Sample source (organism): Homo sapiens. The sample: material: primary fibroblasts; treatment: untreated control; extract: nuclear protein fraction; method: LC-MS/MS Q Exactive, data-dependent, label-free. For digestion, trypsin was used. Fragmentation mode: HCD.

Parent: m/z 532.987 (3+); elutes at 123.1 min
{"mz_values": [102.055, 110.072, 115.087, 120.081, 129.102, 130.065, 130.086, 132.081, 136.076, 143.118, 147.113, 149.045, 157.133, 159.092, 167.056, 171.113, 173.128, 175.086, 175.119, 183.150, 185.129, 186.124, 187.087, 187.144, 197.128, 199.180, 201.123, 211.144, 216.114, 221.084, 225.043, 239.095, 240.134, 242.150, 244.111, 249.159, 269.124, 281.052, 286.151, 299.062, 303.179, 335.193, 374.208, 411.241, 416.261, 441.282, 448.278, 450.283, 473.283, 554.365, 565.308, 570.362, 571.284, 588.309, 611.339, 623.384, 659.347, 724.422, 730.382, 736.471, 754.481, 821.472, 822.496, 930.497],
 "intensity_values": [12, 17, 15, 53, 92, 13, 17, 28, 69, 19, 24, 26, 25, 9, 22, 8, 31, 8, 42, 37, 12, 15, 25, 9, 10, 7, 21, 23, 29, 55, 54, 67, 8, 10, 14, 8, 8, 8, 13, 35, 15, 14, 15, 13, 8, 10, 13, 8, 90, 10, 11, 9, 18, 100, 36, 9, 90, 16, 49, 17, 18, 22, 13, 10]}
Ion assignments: 175.12 = y1, 303.18 = y2, 416.26 = y3, 473.28 = y4, 588.31 = y5, 659.35 = y6, 730.38 = y7, 930.50 = y9, 185.13 = b2, 441.28 = b4, 554.37 = b5, 754.48 = b7, 286.15 = y2-NH3, 571.28 = y5-NH3, 736.47 = b7-H2O, 157.13 = a2
Putative peptide: ALKQLLSLAAN(deam)GIQR [0.99]
Mods: deamidation on N11; Elemental formula: C70H125N21O21; Share of listed intensity explained: 33%; Cleavages seen: 12 of 14; Source protein: Nucleoporin p58/p45 (NUP58, Q9BVL2); Location: 289-303; Neutral mass: 1595.939 Da